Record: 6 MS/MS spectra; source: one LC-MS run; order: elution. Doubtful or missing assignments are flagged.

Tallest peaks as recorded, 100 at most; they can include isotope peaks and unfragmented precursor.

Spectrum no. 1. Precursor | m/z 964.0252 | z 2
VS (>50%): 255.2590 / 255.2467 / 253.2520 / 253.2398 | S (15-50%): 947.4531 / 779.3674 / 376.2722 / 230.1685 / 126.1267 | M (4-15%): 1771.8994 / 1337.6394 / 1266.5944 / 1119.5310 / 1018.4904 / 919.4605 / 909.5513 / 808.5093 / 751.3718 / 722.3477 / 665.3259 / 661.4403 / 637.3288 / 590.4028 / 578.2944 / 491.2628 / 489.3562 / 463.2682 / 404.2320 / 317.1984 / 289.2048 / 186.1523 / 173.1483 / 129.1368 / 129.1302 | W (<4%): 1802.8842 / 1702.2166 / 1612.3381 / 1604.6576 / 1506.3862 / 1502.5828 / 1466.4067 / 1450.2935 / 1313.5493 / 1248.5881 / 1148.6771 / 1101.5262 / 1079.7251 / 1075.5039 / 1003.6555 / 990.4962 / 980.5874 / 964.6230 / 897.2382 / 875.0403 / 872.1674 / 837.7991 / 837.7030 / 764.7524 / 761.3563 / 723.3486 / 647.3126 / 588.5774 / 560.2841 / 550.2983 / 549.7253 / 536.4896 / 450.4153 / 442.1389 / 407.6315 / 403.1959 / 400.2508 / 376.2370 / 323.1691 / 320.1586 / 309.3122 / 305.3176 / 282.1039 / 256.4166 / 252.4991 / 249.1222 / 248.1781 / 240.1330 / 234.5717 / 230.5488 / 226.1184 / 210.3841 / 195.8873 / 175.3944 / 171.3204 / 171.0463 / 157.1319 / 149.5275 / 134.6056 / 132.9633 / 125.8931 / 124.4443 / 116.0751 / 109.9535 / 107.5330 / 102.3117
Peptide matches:
- (tmt)-SSSSSGGPAATFATLK(tmt) (0.75)
Annotation: 126.1267 (reporter ion), 129.1302 (reporter ion), 129.1368 (reporter ion), 226.1184 (internal GPA), 230.1685 (tag ion), 240.1330 (internal PAA), 289.2048 (a1), 317.1984 (b1), 320.1586 (internal ATF), 376.2370 (a2), 376.2722 (y1), 404.2320 (b2), 463.2682 (a3), 489.3562 (y2), 491.2628 (b3), 550.2983 (a4), 560.2841 (b4-H2O), 578.2944 (b4), 590.4028 (y3), 637.3288 (a5), 647.3126 (b5-H2O), 661.4403 (y4), 665.3259 (b5), 722.3477 (b6), 723.3486 (b6 isotope), 751.3718 (a7), 761.3563 (b7-H2O), 779.3674 (b7), 808.5093 (y5), 909.5513 (y6), 919.4605 (a9), 947.4531 (b9), 980.5874 (y7), 990.4962 (a10), 1018.4904 (b10), 1101.5262 (b11-H2O), 1119.5310 (b11), 1148.6771 (y9), 1248.5881 (b12-H2O), 1266.5944 (b12), 1337.6394 (b13)

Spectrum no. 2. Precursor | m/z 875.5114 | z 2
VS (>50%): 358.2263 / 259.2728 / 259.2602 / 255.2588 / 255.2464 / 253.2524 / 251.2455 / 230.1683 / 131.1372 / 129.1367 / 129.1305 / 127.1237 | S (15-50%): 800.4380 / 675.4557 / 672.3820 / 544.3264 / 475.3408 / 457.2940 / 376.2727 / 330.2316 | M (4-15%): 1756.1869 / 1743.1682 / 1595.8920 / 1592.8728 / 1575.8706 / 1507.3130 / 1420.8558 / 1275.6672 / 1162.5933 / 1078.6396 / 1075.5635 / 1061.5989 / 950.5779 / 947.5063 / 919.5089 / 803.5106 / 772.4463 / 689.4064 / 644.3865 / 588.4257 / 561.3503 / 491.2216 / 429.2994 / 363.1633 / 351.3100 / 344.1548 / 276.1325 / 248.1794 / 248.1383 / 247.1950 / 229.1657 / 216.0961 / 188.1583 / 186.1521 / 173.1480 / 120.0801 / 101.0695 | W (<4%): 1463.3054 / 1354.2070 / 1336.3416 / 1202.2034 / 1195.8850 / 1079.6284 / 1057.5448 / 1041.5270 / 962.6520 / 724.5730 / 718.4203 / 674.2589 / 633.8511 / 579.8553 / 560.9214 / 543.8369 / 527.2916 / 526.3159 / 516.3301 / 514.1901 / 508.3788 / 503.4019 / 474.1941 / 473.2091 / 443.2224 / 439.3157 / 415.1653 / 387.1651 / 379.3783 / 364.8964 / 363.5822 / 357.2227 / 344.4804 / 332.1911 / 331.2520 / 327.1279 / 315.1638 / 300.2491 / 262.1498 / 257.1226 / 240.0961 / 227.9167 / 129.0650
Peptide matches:
- (tmt)-QVSQQFQSLVK(tmt) (0.75)
Annotation: 101.0695 (Imm-Q), 120.0801 (Imm-F), 127.1237 (reporter ion), 129.1305 (reporter ion), 129.1367 (reporter ion), 131.1372 (reporter ion), 230.1683 (tag ion), 315.1638 (internal VSQ), 330.2316 (a1), 344.1548 (internal SQQ), 358.2263 (b1), 363.1633 (internal FQS), 376.2727 (y1), 429.2994 (a2), 443.2224 (internal VSQQ), 457.2940 (b2), 475.3408 (y2), 491.2216 (internal SQQF), 516.3301 (a3), 526.3159 (b3-H2O), 527.2916 (b3-NH3), 544.3264 (b3), 588.4257 (y3), 644.3865 (a4), 672.3820 (b4), 675.4557 (y4), 772.4463 (a5), 800.4380 (b5), 803.5106 (y5), 919.5089 (a6), 947.5063 (b6), 950.5779 (y6), 1057.5448 (b7-H2O), 1061.5989 (y7-NH3), 1075.5635 (b7), 1078.6396 (y7), 1162.5933 (b8), 1275.6672 (b9)

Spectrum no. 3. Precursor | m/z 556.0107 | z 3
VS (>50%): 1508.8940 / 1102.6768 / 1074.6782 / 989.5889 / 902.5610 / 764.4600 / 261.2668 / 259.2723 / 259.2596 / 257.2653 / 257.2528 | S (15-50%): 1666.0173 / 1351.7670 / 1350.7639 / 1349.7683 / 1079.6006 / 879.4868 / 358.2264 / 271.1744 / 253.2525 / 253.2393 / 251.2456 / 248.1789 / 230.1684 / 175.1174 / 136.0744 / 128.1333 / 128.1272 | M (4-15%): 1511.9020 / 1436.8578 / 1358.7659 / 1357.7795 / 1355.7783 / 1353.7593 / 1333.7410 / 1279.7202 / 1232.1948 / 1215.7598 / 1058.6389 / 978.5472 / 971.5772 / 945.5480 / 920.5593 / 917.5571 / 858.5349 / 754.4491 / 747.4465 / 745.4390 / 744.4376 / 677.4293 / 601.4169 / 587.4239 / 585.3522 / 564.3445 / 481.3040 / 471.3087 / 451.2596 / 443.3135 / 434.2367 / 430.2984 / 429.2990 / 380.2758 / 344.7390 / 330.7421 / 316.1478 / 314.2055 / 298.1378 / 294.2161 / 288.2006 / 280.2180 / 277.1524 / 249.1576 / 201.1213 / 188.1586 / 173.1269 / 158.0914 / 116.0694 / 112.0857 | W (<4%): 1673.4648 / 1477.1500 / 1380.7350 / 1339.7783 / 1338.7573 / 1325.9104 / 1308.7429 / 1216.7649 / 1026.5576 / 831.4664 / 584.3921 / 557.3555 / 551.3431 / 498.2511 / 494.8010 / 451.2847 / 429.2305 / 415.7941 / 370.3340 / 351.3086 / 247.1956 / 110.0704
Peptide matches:
- (tmt)-K(tmt)TVDSLLYLR (0.75)
Annotation: 112.0857 (Imm-R-NH3), 128.1272 (reporter ion), 128.1333 (reporter ion), 136.0744 (Imm-Y), 158.0914 (y1-NH3), 175.1174 (y1), 230.1684 (tag ion), 271.1744 (y2-NH3), 288.2006 (y2), 294.2161 (b1^2), 298.1378 (internal TVD-H2O), 314.2055 (internal SLL), 316.1478 (internal TVD), 344.7390 (b2^2), 429.2305 (internal DSLL), 434.2367 (y3-NH3), 451.2596 (y3), 564.3445 (y4), 587.4239 (b1), 677.4293 (y5), 764.4600 (y6), 879.4868 (y7), 902.5610 (b4), 971.5772 (b5-H2O), 978.5472 (y8), 989.5889 (b5), 1074.6782 (a6), 1079.6006 (y9), 1102.6768 (b6), 1215.7598 (b7), 1216.7649 (b7 isotope), 1666.0173 (precursor)

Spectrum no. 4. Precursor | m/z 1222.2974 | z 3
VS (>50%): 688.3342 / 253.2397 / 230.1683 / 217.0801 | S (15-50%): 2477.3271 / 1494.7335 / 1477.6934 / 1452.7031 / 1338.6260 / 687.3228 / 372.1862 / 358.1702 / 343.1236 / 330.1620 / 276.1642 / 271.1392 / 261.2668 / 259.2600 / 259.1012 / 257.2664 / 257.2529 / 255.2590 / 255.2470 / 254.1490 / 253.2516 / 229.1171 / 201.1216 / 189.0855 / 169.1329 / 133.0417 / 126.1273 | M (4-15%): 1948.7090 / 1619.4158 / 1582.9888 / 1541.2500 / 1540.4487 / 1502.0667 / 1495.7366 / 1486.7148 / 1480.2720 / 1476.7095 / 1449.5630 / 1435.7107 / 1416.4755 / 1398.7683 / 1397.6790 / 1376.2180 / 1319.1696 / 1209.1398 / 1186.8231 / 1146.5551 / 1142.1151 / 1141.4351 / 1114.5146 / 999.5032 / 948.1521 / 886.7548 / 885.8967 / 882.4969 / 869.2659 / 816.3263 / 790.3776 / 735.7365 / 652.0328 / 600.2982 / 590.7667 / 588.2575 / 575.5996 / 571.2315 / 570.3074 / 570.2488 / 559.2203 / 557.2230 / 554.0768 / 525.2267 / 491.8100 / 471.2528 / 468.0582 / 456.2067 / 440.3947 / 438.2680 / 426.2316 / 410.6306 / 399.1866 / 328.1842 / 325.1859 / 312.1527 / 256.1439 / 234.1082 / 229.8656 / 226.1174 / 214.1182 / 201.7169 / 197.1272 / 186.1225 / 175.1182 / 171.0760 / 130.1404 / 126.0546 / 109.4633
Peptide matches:
- SELSGNVIDLC(cam)PVGALTSK(tmt)PYAFTARPWETR (0.90)
Formula: C161[13C]4H259N42[15N]O49S; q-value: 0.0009; Taxon: Mytilus galloprovincialis; Order taken from the database: S1-E2, S4-N6, I8-L10, P12-K19, Y21-R26, P27-E29
Annotation: 126.1273 (reporter ion), 130.1404 (reporter ion), 133.0417 (Imm-C(cam)), 175.1182 (y1), 189.0855 (a2), 217.0801 (b2), 230.1683 (tag ion), 254.1490 (internal PVG), 259.1012 (internal SGN), 271.1392 (internal GNV), 276.1642 (y2), 312.1527 (b3-H2O), 325.1859 (internal PVGA), 328.1842 (internal VID), 330.1620 (b3), 358.1702 (internal SGNV), 372.1862 (internal LSGN), 399.1866 (b4-H2O), 438.2680 (internal PVGAL), 456.2067 (b5-H2O), 570.2488 (b6-H2O), 571.2315 (b6-NH3), 588.2575 (b6), 687.3228 (b7), 688.3342 (y5), 1146.5551 (y9-NH3), 1319.1696 (y21^2), 1397.6790 (y11), 1476.7095 (y12-H2O), 1477.6934 (y12-NH3), 1480.2720 (b26-H2O^2), 1494.7335 (y12), 1495.7366 (y12 isotope), 2477.3271 (y20)

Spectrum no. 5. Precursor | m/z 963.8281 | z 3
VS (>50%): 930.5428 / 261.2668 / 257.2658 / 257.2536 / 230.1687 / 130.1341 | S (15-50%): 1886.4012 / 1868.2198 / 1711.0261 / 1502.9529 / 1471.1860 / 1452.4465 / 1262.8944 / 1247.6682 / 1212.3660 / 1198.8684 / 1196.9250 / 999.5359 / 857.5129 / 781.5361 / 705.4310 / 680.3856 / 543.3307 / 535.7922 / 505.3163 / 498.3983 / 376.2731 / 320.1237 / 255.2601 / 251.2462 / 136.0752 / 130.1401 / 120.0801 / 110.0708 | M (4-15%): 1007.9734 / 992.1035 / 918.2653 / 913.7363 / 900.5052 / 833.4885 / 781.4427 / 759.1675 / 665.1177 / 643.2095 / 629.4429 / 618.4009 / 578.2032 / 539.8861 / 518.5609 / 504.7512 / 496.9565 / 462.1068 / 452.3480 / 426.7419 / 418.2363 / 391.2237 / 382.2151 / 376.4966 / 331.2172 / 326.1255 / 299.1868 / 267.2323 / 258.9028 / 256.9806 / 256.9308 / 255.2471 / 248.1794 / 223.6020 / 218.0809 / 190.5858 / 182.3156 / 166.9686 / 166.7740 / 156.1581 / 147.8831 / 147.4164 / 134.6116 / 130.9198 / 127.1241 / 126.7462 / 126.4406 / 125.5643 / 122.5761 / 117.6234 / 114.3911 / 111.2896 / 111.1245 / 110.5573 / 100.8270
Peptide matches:
- (tmt)-ALEHTAFAYLFGDYMPQSIEK(tmt) (0.75)
Annotation: 110.0708 (Imm-H), 120.0801 (Imm-F), 127.1241 (reporter ion), 130.1341 (reporter ion), 130.1401 (reporter ion), 136.0752 (Imm-Y), 230.1687 (tag ion), 320.1237 (internal FGD), 376.2731 (y1), 382.2151 (b5-H2O^2), 391.2237 (b5^2), 426.7419 (b6^2), 505.3163 (y2), 535.7922 (b8^2), 543.3307 (b3), 618.4009 (y3), 680.3856 (b4), 705.4310 (y4), 781.4427 (b5), 833.4885 (y5), 930.5428 (y6), 999.5359 (b7)

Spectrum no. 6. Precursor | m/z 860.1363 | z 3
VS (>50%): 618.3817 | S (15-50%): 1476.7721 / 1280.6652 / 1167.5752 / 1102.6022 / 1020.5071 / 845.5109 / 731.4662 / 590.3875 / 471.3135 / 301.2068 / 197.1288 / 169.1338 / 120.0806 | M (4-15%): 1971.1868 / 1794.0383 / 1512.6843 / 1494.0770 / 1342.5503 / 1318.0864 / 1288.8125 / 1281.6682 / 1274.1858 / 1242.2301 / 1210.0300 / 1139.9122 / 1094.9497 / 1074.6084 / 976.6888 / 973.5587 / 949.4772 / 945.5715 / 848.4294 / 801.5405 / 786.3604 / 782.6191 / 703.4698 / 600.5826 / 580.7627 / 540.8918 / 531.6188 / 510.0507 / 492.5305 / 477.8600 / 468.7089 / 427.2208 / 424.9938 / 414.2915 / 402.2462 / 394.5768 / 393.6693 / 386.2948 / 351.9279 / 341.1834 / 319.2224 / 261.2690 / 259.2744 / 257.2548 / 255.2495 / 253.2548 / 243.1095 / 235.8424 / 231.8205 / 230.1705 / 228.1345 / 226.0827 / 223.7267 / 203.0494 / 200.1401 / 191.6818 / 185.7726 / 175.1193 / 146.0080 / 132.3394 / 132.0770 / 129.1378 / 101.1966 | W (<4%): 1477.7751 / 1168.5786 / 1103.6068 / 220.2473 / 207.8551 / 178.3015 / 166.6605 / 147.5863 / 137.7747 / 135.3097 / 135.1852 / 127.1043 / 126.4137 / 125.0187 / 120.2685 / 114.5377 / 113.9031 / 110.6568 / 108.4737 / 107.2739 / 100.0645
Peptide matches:
- (tmt)-AIGFINQEPVLFATSVMENIR (0.90)
Formula: C114[13C]4H189N28[15N]O33S; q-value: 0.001; Order taken from the database: P9-V10, S15-E18, N19-I20
Annotation: 120.0806 (Imm-F), 129.1378 (reporter ion), 169.1338 (internal PV-CO), 175.1193 (y1), 197.1288 (internal PV), 200.1401 (internal IN-CO), 228.1345 (internal IN), 230.1705 (tag ion), 243.1095 (internal NQ), 301.2068 (b1), 386.2948 (a2), 402.2462 (y3), 414.2915 (b2), 471.3135 (b3), 590.3875 (a4), 618.3817 (b4), 703.4698 (a5), 731.4662 (b5), 845.5109 (b6), 848.4294 (y7), 945.5715 (a7), 949.4772 (y8), 973.5587 (b7), 1020.5071 (y9), 1074.6084 (a8), 1102.6022 (b8), 1103.6068 (b8 isotope), 1167.5752 (y10), 1168.5786 (y10 isotope), 1280.6652 (y11), 1281.6682 (y11 isotope)

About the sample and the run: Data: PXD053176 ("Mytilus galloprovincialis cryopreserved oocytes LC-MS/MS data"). Source species: Mytilus galloprovincialis. The study tests how two cryoprotectants, dimethyl sulfoxide and ethylene glycol, affect Mediterranean mussel oocytes, either alone with flash freezing or followed by monitored slow freezing, against seawater controls. Oocytes from four females were split into five treatments. The 20 samples were TMT-labelled and pooled, so each run holds a mix of conditions. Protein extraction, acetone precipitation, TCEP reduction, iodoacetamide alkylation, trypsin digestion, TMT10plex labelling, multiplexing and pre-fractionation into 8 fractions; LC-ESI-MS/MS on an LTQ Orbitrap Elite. Sample conditions: material: oocytes; multiplexed conditions: seawater control, DMSO 1.5 M, ethylene glycol 1.5 M, each cryoprotectant with flash freezing or monitored slow freezing; fraction: 7. Protein digestion was performed with trypsin. Note that the instrument was LTQ Orbitrap Elite.